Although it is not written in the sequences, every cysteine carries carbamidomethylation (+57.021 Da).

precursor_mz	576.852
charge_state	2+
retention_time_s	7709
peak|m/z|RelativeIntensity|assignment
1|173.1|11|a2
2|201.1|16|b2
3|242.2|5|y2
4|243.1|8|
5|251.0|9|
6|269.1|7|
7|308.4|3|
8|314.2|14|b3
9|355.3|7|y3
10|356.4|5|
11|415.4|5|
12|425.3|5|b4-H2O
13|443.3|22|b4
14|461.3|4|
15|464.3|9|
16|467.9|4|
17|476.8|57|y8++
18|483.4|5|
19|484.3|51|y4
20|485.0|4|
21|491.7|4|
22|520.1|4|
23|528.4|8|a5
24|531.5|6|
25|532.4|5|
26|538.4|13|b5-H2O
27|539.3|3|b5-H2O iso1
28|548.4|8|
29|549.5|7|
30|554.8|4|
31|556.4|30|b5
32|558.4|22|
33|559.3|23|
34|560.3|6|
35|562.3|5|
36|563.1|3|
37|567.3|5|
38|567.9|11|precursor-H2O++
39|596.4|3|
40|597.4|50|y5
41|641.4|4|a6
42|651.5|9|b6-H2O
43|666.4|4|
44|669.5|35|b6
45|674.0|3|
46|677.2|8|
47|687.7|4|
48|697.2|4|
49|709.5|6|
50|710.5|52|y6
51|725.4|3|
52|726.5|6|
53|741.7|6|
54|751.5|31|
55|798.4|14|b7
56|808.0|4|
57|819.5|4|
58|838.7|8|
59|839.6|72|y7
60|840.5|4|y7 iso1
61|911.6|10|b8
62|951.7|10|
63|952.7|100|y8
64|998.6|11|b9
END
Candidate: SLLEILEISK(+8) [0.99]
PTMs: a heavy SILAC label on K10; Bond coverage: 8 of 9; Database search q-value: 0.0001

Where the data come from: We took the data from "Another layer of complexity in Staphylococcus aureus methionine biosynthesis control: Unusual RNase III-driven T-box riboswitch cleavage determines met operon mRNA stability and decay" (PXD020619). The material is from Staphylococcus aureus subsp. aureus str. Newman. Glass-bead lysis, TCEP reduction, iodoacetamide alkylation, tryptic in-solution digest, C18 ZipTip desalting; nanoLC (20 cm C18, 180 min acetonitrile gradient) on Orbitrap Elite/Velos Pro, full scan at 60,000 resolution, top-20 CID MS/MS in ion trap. Digestion protease: trypsin. Fragmented by CID. Fragment tolerance: 0.5 m/z.